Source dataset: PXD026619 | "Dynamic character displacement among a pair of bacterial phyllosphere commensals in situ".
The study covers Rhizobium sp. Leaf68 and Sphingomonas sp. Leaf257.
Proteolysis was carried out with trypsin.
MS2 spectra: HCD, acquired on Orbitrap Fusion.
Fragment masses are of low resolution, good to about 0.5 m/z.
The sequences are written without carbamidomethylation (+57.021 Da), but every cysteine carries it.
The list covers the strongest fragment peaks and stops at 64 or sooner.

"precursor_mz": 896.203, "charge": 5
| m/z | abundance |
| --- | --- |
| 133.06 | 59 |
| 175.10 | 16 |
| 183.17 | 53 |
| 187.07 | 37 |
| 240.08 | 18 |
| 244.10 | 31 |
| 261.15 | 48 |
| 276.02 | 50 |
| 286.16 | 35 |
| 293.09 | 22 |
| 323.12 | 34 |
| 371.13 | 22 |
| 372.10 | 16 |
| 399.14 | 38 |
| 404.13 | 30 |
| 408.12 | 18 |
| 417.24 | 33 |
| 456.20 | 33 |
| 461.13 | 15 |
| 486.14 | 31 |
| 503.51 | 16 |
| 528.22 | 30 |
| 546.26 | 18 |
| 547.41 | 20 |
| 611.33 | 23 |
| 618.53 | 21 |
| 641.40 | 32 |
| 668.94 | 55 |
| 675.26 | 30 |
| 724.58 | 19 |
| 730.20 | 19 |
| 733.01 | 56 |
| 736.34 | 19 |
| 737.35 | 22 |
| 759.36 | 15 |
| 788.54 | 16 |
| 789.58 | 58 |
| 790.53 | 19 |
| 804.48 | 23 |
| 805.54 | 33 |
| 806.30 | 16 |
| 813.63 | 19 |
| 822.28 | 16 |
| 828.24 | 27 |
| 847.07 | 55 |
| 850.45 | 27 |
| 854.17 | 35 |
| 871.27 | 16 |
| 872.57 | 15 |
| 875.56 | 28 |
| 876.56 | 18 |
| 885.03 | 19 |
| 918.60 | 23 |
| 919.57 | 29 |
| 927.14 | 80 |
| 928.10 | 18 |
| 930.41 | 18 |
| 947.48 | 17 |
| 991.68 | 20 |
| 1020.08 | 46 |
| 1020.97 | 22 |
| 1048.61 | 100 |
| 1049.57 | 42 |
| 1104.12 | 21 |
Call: EGVMEFLLINHPLDCPICDQGGECDLQDQSMAYGKGHSR - 0.99
Elemental formula: C187H290N54O64S5; Calculated mass: 4475.9701 Da; Observed mass: 4475.979 Da
Annotated peaks: [(175.10, "y1"), (399.14, "y3"), (456.20, "y4"), (641.40, "y6"), (804.48, "y7"), (875.56, "y8"), (547.41, "y10^2"), (611.33, "y11^2"), (668.94, "y12^2"), (733.01, "y13^2"), (789.58, "y14^2"), (847.07, "y15^2"), (927.14, "y16^2"), (991.68, "y17^2"), (1020.08, "y18^2"), (1048.61, "y19^2"), (187.07, "b2"), (286.16, "b3"), (417.24, "b4"), (546.26, "b5"), (919.57, "b8"), (885.03, "b15^2"), (528.22, "b5-H2O"), (675.26, "b6-H2O"), (876.56, "y8 iso1")]